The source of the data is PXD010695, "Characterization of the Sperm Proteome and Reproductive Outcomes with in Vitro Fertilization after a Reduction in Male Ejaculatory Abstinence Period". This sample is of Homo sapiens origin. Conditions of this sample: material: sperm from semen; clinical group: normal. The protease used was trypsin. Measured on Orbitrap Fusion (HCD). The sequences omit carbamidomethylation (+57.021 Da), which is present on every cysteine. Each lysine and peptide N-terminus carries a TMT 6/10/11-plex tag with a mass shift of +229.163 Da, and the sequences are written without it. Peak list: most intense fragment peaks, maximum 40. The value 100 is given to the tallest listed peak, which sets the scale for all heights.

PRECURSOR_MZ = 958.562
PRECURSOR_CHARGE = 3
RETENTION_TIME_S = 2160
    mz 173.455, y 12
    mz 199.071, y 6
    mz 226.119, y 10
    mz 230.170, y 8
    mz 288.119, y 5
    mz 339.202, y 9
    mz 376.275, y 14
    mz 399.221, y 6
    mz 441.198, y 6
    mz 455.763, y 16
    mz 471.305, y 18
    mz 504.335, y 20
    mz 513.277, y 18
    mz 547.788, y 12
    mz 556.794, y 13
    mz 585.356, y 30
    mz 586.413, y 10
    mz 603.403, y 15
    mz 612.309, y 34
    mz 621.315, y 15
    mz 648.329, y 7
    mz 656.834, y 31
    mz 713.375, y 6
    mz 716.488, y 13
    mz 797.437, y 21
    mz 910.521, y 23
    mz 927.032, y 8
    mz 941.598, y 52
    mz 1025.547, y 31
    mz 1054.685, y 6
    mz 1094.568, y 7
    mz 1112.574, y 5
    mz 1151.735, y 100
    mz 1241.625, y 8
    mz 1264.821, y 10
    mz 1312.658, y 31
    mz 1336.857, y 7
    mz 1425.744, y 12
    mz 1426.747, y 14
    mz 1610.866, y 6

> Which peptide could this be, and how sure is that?
1) LQNPDLDSEALLALPLPQLVQK (prob. 99%)

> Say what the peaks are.
376.28,y1
504.34,y2
603.40,y3
716.49,y4
941.60,y6
1054.69,y7
1151.74,y8
1264.82,y9
585.36,b3
797.44,b5
910.52,b6
1025.55,b7
1112.57,b8
1241.63,b9
1312.66,b10
1425.74,b11
1094.57,b8-H2O
226.12,internal PQ
288.12,internal SEA
339.20,internal LPQ
441.20,internal PDLD
230.17,cleaved tag
1426.75,b11+i